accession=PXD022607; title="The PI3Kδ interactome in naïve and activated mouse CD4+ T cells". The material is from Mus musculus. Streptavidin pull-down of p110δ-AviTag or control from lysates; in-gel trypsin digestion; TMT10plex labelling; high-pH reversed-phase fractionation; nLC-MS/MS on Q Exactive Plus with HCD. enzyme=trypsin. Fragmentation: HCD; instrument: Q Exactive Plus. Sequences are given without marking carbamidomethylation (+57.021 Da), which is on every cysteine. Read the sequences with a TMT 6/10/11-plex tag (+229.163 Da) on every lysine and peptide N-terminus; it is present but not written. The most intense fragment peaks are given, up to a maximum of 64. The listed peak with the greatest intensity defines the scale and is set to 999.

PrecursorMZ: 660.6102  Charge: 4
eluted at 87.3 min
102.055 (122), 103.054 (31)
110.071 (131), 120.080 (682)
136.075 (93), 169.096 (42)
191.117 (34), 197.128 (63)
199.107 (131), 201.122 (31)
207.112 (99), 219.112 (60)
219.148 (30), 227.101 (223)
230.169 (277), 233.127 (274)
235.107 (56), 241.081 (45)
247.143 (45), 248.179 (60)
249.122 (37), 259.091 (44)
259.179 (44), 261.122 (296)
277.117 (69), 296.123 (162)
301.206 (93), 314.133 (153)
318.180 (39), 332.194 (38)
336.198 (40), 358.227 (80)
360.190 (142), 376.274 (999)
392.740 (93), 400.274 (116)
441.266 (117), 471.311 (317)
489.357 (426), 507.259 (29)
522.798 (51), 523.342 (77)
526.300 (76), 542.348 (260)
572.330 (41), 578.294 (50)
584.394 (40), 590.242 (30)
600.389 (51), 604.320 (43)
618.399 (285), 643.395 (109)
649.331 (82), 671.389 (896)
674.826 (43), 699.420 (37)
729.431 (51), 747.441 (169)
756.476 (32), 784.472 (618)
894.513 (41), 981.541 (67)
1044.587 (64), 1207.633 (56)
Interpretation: AVAAELPYVFAAPESFEELK
Estimated probability: 99%
Modified residues: only the fixed ones
Calculated mass: 2638.4300 Da
Precursor error: -6.9 ppm
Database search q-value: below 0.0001
From protein: Nucleolar protein 14 (Nop14, Q8R3N1)
Taxon: Mus musculus
Neutral mass: 2638.412 Da
Order not shown by the fragments: P7-Y8, V9-A12, P13-E14
What each peak is:
- 376.27: y1
- 489.36: y2
- 618.40: y3
- 747.44: y4
- 894.51: y5
- 981.54: y6
- 1207.63: y8
- 604.32: y8^2+
- 301.21: b1
- 400.27: b2
- 471.31: b3
- 542.35: b4
- 671.39: b5
- 784.47: b6
- 1044.59: b8
- 600.39: y3-H2O
- 729.43: y4-H2O
- 643.40: a5
- 756.48: a6
- 169.10: internal AP
- 191.12: internal FA-CO
- 199.11: internal PE-CO
- 207.11: internal SF-CO
- 219.11: internal FA
- 219.15: internal VF-CO
- 227.10: internal PE
- 233.13: internal PY-CO
- 235.11: internal SF
- 241.08: internal EE-H2O
- 247.14: internal VF
- 249.12: internal FE-CO
- 259.09: internal EE
- 261.12: internal PY
- 277.12: internal FE
- 296.12: internal PES-H2O
- 314.13: internal PES
- 318.18: internal VFA
- 360.19: internal PYV
- 507.26: internal PYVF
- 578.29: internal PYVFA
- 590.24: internal PESFE
- 649.33: internal PYVFAA
- 102.06: imm. E
- 120.08: imm. F
- 136.08: imm. Y
- 230.17: whole tag